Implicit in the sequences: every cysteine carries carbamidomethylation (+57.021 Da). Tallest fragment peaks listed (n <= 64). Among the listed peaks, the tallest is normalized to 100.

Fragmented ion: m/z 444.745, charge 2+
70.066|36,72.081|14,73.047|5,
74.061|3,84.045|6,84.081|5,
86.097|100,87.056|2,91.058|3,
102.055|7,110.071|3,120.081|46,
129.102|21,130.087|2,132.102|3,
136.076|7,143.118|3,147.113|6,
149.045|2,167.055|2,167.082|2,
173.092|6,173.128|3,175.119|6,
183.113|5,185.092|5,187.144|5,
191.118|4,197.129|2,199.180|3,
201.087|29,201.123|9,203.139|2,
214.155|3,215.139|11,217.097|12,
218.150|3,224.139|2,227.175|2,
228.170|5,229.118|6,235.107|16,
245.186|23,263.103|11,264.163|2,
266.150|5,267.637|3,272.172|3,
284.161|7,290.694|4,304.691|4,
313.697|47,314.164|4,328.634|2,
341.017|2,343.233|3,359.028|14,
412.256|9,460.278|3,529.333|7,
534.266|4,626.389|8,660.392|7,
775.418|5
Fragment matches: y2 at 215.139; y3 at 343.233; y5 at 529.333; y6 at 626.389; y6^2 at 313.697; b2 at 263.103; y2-H2O at 197.129; y6-H2O^2 at 304.691; a2 at 235.107; internal PSV-H2O at 266.150; internal PSV at 284.161; internal PSVK at 412.256; Imm-P at 70.066; Imm-V at 72.081; Imm-K-NH3 at 84.081; Imm-F at 120.081
Rank 1: FDPSVKPV [90%]
Calculated monoisotopic mass: 887.4753 Da
Explained intensity: 39%
Peptide ends: one end was not made by the enzyme

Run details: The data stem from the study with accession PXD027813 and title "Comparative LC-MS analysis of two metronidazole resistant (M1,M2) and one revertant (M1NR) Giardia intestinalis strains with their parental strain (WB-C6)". Source organism: Giardia lamblia ATCC 50803. Protein digestion was performed with trypsin. The measurements used Q Exactive Plus as the mass spectrometer and HCD for fragmentation.